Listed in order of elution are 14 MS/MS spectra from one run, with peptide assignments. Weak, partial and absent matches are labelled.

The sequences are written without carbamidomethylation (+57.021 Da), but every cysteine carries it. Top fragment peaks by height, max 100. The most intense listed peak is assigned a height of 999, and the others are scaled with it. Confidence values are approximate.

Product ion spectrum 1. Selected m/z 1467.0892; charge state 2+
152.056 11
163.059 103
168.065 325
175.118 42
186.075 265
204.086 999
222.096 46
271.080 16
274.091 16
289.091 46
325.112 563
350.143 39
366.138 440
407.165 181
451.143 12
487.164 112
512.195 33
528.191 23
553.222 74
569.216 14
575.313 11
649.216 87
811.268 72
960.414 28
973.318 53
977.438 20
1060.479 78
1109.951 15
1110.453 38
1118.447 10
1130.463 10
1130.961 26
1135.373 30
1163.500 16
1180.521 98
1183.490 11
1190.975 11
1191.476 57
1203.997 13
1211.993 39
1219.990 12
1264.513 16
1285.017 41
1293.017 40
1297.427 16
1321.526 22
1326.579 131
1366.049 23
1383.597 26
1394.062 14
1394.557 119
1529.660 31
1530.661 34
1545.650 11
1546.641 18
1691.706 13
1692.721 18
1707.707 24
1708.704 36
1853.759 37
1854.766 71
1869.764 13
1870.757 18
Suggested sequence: CGANGTIER, glycosylated (about 1956 Da of glycan, composition uncertain) (90%)
Peaks accounted for: 168.065: oxonium HexNAc-2H2O, 175.118: y1, 186.075: oxonium HexNAc-H2O, 204.086: oxonium HexNAc, 289.091: b3, 366.138: oxonium HexHexNAc, 512.195: oxonium HexHexNAcFuc, 528.191: oxonium Hex2HexNAc, 575.313: y5, 977.438: Y0, 1180.521: Y1, 1326.579: Y1+Fuc, 1383.597: Y2, 1529.660: Y2+Fuc, 1530.661: Y2+Fuc M+1, 1545.650: Y3, 1546.641: Y3 M+1, 1707.707: Y4, 1708.704: Y4 M+1, 1869.764: Y5, 1870.757: Y5 M+1

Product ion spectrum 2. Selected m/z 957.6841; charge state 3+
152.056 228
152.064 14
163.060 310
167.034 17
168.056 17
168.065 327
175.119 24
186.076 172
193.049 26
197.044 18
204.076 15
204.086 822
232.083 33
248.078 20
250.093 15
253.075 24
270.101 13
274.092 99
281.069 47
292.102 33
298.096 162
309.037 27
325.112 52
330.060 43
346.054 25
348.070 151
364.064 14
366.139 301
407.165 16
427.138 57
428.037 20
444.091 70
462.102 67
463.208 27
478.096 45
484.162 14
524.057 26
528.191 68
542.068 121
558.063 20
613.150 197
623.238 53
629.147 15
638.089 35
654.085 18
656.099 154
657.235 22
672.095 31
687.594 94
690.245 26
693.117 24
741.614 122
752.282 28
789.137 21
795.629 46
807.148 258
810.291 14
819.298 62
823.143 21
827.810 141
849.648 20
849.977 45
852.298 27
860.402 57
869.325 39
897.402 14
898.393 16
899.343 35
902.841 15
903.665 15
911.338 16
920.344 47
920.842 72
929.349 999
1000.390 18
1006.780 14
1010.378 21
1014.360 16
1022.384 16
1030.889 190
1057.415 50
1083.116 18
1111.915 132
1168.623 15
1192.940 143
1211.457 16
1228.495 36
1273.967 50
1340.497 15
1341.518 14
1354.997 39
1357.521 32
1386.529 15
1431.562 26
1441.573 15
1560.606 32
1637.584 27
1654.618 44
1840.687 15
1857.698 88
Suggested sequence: CHEGNGTFECGACR plus an N-glycan near 1216 Da; its composition is open (90%)
Peaks accounted for: 168.065: oxonium HexNAc-2H2O, 175.119: y1, 186.076: oxonium HexNAc-H2O, 204.086: oxonium HexNAc, 270.101: a2, 298.096: b2, 366.139: oxonium HexHexNAc, 427.138: b3, 463.208: y4, 484.162: b4, 528.191: oxonium Hex2HexNAc, 623.238: y5, 687.594: Y2 3+, 741.614: Y3 3+, 752.282: y6, 795.629: Y4 3+, 827.810: Y0 2+, 849.648: Y5 3+, 849.977: Y5 3+ M+1, 899.343: y7, 929.349: Y1 2+, 1000.390: y8, 1014.360: b9-H2O, 1030.889: Y2 2+, 1057.415: y9, 1111.915: Y3 2+, 1192.940: Y4 2+, 1211.457: y11-NH3, 1228.495: y11, 1273.967: Y5 2+, 1340.497: y12-NH3, 1357.521: y12, 1654.618: Y0, 1857.698: Y1

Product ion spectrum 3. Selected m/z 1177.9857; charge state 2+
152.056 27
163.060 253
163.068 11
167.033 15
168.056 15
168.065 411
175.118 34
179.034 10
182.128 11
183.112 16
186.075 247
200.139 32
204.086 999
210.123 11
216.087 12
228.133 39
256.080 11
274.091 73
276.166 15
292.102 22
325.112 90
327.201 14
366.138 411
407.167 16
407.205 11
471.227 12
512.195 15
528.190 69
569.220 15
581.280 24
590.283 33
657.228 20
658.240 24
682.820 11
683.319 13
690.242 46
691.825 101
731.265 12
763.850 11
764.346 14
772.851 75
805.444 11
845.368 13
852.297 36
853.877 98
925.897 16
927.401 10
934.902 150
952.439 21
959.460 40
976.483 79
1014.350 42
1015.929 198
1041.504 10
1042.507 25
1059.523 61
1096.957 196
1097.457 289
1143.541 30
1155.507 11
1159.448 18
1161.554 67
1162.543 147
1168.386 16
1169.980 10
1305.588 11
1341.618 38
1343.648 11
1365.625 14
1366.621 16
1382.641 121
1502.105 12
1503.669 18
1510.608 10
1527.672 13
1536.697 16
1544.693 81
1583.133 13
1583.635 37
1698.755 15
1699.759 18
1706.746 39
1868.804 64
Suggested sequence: QVVENMTR carrying about 1378 Da of N-glycan of unsettled composition (90%)
Peaks accounted for: 168.065: oxonium HexNAc-2H2O, 175.118: y1, 186.075: oxonium HexNAc-H2O, 200.139: a2, 204.086: oxonium HexNAc, 210.123: b2-H2O, 228.133: b2, 276.166: y2, 327.201: b3, 366.138: oxonium HexHexNAc, 407.205: y3, 528.190: oxonium Hex2HexNAc, 590.283: Y1 2+, 683.319: b6-H2O, 691.825: Y2 2+, 772.851: Y3 2+, 853.877: Y4 2+, 934.902: Y5 2+, 976.483: Y0, 1382.641: Y2, 1544.693: Y3, 1706.746: Y4, 1868.804: Y5

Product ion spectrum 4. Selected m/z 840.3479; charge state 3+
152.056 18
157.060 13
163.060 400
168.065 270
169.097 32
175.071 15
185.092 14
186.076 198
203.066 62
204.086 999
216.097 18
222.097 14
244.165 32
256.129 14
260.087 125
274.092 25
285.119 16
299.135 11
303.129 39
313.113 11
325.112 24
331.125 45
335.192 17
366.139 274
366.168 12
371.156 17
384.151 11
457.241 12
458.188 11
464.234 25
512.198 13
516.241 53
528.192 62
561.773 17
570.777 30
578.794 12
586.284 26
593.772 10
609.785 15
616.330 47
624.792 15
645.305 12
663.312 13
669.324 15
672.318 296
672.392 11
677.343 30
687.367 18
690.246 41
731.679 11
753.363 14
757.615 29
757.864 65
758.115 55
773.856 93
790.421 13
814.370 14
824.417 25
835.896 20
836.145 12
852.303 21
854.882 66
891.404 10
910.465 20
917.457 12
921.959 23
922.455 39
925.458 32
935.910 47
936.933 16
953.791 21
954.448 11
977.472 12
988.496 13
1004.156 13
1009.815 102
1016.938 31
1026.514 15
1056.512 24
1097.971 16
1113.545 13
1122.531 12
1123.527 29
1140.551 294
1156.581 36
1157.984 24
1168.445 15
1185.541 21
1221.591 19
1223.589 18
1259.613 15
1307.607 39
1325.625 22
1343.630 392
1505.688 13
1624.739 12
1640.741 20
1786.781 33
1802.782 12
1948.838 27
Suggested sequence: NTTFNVESTK with an N-glycan of about 1378 Da, composition not settled (90%)
Peaks accounted for: 168.065: oxonium HexNAc-2H2O, 186.076: oxonium HexNAc-H2O, 204.086: oxonium HexNAc, 216.097: b2, 299.135: b3-H2O, 335.192: y3, 366.139: oxonium HexHexNAc, 464.234: y4, 516.241: Y2 3+, 528.192: oxonium Hex2HexNAc, 570.777: Y0 2+, 672.318: Y1 2+, 677.343: y6, 773.856: Y2 2+, 824.417: y7, 854.882: Y3 2+, 925.458: y8, 935.910: Y4 2+, 1016.938: Y5 2+, 1026.514: y9, 1140.551: Y0, 1343.630: Y1

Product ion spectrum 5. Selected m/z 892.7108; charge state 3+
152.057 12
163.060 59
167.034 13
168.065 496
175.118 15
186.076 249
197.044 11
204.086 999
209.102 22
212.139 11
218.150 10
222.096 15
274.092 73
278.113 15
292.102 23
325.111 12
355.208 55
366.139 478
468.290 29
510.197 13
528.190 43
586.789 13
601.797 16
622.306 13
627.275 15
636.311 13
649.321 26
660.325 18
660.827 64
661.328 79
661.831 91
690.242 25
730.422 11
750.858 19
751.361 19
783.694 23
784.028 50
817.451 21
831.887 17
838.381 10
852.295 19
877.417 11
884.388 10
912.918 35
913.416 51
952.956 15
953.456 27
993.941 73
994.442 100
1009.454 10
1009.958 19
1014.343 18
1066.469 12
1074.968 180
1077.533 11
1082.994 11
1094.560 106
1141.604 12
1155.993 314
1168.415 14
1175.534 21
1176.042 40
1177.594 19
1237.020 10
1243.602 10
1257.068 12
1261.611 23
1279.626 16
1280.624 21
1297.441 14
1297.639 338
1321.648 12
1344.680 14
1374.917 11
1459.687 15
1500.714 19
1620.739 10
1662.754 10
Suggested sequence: NYSYVIHAK, glycosylated (about 1582 Da of glycan, composition uncertain) (90%)
Peaks accounted for: 168.065: oxonium HexNAc-2H2O, 186.076: oxonium HexNAc-H2O, 204.086: oxonium HexNAc, 209.102: int. HA, 218.150: y2, 278.113: b2, 355.208: y3, 366.139: oxonium HexHexNAc, 468.290: y4, 510.197: b4-H2O, 528.190: oxonium Hex2HexNAc, 627.275: b5, 649.321: Y1 2+, 730.422: y6, 750.858: Y2 2+, 751.361: Y2 2+ M+1, 817.451: y7, 831.887: Y3 2+, 877.417: b7, 912.918: Y4 2+, 913.416: Y4 2+ M+1, 993.941: Y5 2+, 994.442: Y5 2+ M+1, 1094.560: Y0, 1297.639: Y1, 1500.714: Y2

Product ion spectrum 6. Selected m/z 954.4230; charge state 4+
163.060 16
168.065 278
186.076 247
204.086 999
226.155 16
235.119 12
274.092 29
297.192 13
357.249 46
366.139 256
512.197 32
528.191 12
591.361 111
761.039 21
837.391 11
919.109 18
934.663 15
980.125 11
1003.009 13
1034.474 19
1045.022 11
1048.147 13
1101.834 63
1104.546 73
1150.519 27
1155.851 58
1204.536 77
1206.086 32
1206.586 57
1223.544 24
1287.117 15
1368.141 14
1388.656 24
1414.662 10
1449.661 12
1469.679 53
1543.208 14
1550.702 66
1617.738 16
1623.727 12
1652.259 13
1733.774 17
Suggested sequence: no reliable match

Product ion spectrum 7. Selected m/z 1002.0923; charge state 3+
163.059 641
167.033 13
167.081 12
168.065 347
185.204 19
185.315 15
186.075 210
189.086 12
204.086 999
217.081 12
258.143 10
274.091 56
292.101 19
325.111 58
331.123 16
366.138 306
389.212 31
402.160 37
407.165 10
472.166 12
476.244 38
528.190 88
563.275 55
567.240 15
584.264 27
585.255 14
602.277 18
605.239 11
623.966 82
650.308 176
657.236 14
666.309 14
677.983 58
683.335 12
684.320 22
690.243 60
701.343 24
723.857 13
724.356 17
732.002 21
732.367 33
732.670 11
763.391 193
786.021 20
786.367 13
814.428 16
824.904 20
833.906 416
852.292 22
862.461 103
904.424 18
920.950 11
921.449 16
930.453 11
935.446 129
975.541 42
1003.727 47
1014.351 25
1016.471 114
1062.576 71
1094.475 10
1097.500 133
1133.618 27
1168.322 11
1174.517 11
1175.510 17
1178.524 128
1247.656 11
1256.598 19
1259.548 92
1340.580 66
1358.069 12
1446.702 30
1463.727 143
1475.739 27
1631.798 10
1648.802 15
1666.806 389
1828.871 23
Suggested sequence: SENASLVLSSSNQK carrying about 1541 Da of N-glycan of unsettled composition (90%)
Peaks accounted for: 168.065: oxonium HexNAc-2H2O, 186.075: oxonium HexNAc-H2O, 189.086: a2, 204.086: oxonium HexNAc, 217.081: b2, 258.143: y2-NH3, 331.123: b3, 366.138: oxonium HexHexNAc, 389.212: y3, 402.160: b4, 472.166: b5-NH3, 476.244: y4, 528.190: oxonium Hex2HexNAc, 563.275: y5, 584.264: b6-H2O, 602.277: b6, 623.966: Y2 3+, 650.308: y6, 677.983: Y3 3+, 683.335: b7-H2O, 684.320: b7-NH3, 701.343: b7, 732.002: Y4 3+, 732.367: Y0 2+, 763.391: y7, 786.021: Y5 3+, 814.428: b8, 833.906: Y1 2+, 862.461: y8, 935.446: Y2 2+, 975.541: y9, 1016.471: Y3 2+, 1062.576: y10, 1097.500: Y4 2+, 1133.618: y11, 1178.524: Y5 2+, 1247.656: y12, 1463.727: Y0, 1666.806: Y1

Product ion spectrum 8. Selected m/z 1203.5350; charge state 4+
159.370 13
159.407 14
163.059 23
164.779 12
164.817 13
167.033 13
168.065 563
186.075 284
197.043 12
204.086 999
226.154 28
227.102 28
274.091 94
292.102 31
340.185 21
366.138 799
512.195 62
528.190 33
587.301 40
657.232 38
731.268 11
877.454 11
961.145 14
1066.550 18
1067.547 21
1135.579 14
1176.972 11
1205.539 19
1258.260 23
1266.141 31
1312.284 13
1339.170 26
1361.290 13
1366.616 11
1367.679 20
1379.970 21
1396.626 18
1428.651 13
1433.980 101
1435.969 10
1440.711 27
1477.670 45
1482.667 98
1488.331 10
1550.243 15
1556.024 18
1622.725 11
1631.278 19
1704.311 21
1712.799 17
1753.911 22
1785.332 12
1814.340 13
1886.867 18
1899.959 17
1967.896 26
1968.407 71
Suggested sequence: no peptide assigned

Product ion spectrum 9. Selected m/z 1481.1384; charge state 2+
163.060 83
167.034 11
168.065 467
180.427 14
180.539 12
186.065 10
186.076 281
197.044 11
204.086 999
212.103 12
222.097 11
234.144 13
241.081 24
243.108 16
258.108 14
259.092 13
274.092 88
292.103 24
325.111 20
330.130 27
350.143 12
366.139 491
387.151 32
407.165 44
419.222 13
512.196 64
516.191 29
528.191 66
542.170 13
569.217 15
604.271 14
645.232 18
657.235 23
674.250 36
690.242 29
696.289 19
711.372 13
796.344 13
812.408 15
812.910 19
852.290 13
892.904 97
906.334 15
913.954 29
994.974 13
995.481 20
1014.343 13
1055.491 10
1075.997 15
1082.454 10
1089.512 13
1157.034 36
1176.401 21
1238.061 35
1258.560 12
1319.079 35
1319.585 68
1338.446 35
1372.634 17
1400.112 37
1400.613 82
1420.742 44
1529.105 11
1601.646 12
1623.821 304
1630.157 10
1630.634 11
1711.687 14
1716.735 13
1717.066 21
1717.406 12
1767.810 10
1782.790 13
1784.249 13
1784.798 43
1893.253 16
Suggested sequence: no reliable match

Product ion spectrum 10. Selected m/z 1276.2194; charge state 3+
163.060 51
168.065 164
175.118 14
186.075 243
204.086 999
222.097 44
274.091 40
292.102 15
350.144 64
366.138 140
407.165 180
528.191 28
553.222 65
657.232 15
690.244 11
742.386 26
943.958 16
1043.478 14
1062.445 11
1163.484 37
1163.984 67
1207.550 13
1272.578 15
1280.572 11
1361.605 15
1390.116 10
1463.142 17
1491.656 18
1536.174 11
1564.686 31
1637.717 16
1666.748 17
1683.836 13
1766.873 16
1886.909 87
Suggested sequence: LANLTQGEDQYYLR plus an N-glycan near 2143 Da; its composition is open (90%)
Peaks accounted for: 168.065: oxonium HexNAc-2H2O, 175.118: y1, 186.075: oxonium HexNAc-H2O, 204.086: oxonium HexNAc, 366.138: oxonium HexHexNAc, 528.191: oxonium Hex2HexNAc, 742.386: y5, 943.958: Y1 2+, 1043.478: y8, 1207.550: Y4 2+, 1272.578: y10, 1683.836: Y0, 1886.909: Y1

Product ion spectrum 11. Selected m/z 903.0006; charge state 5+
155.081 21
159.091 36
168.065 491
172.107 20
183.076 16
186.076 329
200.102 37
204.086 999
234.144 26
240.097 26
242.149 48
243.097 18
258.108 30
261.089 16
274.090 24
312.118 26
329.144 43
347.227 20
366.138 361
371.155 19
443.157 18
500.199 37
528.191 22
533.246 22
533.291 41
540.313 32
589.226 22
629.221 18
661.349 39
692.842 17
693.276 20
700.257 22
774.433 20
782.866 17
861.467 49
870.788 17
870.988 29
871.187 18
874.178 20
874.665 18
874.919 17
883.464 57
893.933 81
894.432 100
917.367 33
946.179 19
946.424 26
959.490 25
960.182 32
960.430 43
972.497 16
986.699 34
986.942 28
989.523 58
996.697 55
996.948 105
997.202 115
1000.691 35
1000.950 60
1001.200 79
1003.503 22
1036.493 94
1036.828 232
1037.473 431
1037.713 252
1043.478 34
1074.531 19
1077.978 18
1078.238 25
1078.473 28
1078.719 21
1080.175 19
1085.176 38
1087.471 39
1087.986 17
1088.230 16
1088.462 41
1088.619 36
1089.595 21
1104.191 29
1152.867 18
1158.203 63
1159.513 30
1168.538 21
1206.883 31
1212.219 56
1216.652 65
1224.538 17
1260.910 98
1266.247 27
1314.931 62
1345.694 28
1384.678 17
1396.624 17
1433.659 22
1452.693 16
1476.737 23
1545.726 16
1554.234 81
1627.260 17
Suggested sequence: IQGEEIVFHDLN(+1606.59)LTAHGISHCPTCR (90%)
Calculated mass: 4509.9674 Da
Peaks accounted for: 168.065: oxonium HexNAc-2H2O, 186.076: oxonium HexNAc-H2O, 204.086: oxonium HexNAc, 242.149: b2, 366.138: oxonium HexHexNAc, 528.191: oxonium Hex2HexNAc, 533.246: y4, 693.276: y5, 917.367: y7, 1085.176: Y1+Fuc 3+, 1087.471: y9, 1104.191: Y2 3+, 1152.867: Y2+Fuc 3+, 1158.203: Y3 3+, 1212.219: Y4 3+, 1224.538: y10, 1396.624: y12, 1452.693: Y0 2+, 1554.234: Y1 2+, 1627.260: Y1+Fuc 2+

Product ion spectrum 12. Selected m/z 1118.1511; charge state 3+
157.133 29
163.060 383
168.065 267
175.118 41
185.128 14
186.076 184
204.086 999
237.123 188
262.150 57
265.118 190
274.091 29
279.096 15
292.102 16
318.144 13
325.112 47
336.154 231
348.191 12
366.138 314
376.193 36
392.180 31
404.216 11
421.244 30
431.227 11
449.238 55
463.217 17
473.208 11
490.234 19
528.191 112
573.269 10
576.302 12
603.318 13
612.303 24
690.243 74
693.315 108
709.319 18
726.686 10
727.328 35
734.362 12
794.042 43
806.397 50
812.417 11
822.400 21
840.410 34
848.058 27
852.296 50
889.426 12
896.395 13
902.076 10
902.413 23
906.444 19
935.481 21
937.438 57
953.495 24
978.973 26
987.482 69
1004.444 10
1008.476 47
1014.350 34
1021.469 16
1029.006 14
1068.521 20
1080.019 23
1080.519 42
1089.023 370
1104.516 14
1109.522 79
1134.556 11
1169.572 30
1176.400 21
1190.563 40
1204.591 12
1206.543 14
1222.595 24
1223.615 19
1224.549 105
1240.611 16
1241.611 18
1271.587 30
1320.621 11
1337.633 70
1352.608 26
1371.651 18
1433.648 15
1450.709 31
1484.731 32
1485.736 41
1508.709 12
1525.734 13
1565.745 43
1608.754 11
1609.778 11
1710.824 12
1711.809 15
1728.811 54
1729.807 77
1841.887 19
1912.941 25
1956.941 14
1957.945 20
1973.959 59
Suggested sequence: TYAIYDLLDTAMINNSR, glycosylated (about 1378 Da of glycan, composition uncertain) (90%)
Peaks accounted for: 157.133: int. AI-CO, 168.065: oxonium HexNAc-2H2O, 175.118: y1, 185.128: int. AI, 186.076: oxonium HexNAc-H2O, 204.086: oxonium HexNAc, 237.123: a2, 262.150: y2, 265.118: b2, 279.096: int. YD, 318.144: b3-H2O, 336.154: b3, 348.191: int. YAI, 366.138: oxonium HexHexNAc, 376.193: y3, 392.180: int. IYD, 421.244: a4, 431.227: b4-H2O, 449.238: b4, 463.217: int. AIYD, 473.208: y4-NH3, 490.234: y4, 528.191: oxonium Hex2HexNAc, 603.318: y5, 612.303: b5, 709.319: b6-H2O, 727.328: b6, 734.362: y6, 794.042: Y2 3+, 812.417: a7, 822.400: b7-H2O, 840.410: b7, 848.058: Y3 3+, 889.426: y8-NH3, 902.076: Y4 3+, 902.413: Y4 3+ M+1, 906.444: y8, 935.481: b8-H2O, 953.495: b8, 987.482: Y0 2+, 1004.444: y9-NH3, 1021.469: y9, 1068.521: b9, 1089.023: Y1 2+, 1134.556: y10, 1169.572: b10, 1190.563: Y2 2+, 1222.595: b11-H2O, 1240.611: b11, 1241.611: b11 M+1, 1271.587: Y3 2+, 1352.608: Y4 2+, 1371.651: b12, 1433.648: Y5 2+, 1484.731: b13, 1485.736: b13 M+1, 1508.709: y13-NH3, 1525.734: y13, 1973.959: Y0

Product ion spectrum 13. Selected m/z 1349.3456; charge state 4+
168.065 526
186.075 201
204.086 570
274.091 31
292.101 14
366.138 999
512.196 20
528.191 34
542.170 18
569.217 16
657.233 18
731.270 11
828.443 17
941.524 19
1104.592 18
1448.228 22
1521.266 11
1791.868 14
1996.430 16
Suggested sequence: not identified

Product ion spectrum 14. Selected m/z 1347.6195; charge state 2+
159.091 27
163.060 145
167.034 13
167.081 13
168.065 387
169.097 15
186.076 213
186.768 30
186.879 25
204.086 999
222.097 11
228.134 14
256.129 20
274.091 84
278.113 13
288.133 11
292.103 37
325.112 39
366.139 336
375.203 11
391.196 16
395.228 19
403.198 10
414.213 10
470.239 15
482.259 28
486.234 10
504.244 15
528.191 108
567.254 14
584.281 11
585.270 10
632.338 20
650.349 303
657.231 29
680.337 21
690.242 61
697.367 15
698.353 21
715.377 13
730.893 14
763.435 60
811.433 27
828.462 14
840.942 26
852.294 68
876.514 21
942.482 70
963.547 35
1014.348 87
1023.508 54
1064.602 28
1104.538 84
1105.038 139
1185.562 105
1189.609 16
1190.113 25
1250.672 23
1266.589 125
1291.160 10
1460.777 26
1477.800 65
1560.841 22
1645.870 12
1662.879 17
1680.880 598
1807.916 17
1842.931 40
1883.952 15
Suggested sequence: LNWTSLLPASFTK with an N-glycan of about 1216 Da, composition not settled (90%)
Peaks accounted for: 159.091: imm W, 168.065: oxonium HexNAc-2H2O, 169.097: int. PA, 186.076: oxonium HexNAc-H2O, 204.086: oxonium HexNAc, 228.134: b2, 256.129: int. PAS, 288.133: int. WT, 366.139: oxonium HexHexNAc, 395.228: y3, 403.198: int. PASF, 414.213: b3, 482.259: y4, 504.244: int. PASFT, 528.191: oxonium Hex2HexNAc, 584.281: b5-H2O, 585.270: b5-NH3, 632.338: y6-H2O, 650.349: y6, 697.367: b6-H2O, 698.353: b6-NH3, 715.377: b6, 763.435: y7, 811.433: b7-NH3, 828.462: b7, 840.942: Y1 2+, 876.514: y8, 942.482: Y2 2+, 963.547: y9, 1023.508: Y3 2+, 1064.602: y10, 1104.538: Y4 2+, 1105.038: Y4 2+ M+1, 1185.562: Y5 2+, 1250.672: y11, 1477.800: Y0, 1680.880: Y1, 1883.952: Y2

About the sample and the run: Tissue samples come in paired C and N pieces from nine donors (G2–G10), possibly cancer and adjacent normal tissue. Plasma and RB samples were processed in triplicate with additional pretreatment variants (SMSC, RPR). Protease for the digest: trypsin. Fragmentation = HCD.